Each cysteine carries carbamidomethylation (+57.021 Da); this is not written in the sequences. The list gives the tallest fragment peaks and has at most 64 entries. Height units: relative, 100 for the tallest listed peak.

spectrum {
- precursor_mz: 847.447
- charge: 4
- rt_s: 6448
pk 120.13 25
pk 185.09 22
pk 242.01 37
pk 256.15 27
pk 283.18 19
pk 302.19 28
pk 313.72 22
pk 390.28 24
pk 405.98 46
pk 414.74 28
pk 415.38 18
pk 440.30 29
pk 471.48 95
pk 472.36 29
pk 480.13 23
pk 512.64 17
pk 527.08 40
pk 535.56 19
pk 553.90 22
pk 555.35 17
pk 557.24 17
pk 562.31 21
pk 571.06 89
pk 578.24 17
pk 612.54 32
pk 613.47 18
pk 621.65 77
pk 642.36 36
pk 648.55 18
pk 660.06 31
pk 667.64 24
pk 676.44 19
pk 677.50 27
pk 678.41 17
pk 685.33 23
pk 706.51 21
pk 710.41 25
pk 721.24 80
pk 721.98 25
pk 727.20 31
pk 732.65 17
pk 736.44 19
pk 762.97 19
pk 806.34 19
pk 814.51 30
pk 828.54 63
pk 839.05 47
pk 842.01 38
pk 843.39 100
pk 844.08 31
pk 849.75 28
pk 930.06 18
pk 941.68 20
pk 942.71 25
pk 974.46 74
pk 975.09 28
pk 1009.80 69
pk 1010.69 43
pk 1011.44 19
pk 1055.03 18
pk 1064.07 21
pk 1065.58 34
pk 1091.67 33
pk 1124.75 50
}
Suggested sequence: RVPSPGSFLQATQAGEATLTALVLEAMDEGKAK, 90%
Mods: none; Calculated monoisotopic mass: 3385.7552 Da; Backbone bonds with an ion: 11 of 32; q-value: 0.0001
Interpreted peaks: prec-H2O++++ = 843.39, b9++ = 471.48, b11++ = 571.06, b14++ = 721.24, b12++ = 621.65, y19++ = 974.46, y20++ = 1009.80, b8 = 828.54, y10 = 1091.67, b4 = 440.30, b8++ = 414.74, b17++ = 849.75, b2 = 256.15, Imm-F = 120.13, b9 = 941.68, b10++ = 535.56

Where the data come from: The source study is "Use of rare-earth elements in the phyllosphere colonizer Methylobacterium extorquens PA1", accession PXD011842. The biological material was derived from Methylorubrum extorquens PA1. Conditions of this sample: strain: PA1; material: bacterial cells. The protease here was trypsin. How were the spectra acquired? On Orbitrap Fusion, using HCD. Fragment masses are of low resolution, good to about 0.5 m/z.